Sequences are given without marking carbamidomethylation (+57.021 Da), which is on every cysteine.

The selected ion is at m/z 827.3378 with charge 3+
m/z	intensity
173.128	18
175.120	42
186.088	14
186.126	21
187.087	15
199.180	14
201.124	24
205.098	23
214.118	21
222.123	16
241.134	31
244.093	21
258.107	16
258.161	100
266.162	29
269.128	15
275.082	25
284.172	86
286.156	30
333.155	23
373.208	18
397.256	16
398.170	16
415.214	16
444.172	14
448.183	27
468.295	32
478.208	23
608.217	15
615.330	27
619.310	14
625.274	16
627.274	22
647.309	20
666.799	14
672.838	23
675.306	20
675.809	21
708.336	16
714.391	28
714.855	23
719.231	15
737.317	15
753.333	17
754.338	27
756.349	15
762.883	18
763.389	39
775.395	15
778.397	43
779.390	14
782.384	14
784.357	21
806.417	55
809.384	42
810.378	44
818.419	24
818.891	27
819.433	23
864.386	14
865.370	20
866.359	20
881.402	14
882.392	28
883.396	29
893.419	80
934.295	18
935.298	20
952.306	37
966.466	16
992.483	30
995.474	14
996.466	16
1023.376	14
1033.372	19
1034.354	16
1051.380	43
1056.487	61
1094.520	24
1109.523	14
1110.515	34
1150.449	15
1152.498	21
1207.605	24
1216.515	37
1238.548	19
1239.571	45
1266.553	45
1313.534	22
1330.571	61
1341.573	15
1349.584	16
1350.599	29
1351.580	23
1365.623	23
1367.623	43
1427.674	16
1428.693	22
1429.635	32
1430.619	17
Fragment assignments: 284.172: y2; 397.256: y3; 468.295: y4; 615.330: y5; 778.397: y6; 893.419: y7; 1056.487: y8; 1216.515: y9; 1330.571: y10; 1429.635: y11; 205.098: b2; 333.155: b3; 448.183: b4; 608.217: b5; 952.306: b9; 1051.380: b10; 1150.449: b11; 266.162: y2-H2O; 714.391: y6-CH4SO; 992.483: y8-CH4SO; 1266.553: y10-CH4SO; 1313.534: y10-NH3; 1365.623: y11-CH4SO; 756.349: y12-NH3²⁺; 784.357: y13-H2O²⁺; 187.087: b2-H2O; 934.295: b9-H2O; 935.298: b9-NH3; 1033.372: b10-H2O; 1034.354: b10-NH3
Peptide candidates: {"FGQDCN[Deamidated]GDGVVNCYDYM[Oxidation]AIHK": "90%"}
Modified residues: deamidation on N6 and oxidation on M17; Calculated monoisotopic mass: 2478.9879 Da; Share of listed intensity explained: 37%; Observed mass: 2478.992 Da

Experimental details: Sampled organism(s): Bombyx mori. Sample details: material: whole animal; time: pupa, day 3 post-pupation; stage: pupa. Proteolytic enzyme: trypsin. Mass spectrometer Orbitrap Exploris 480, fragmentation HCD.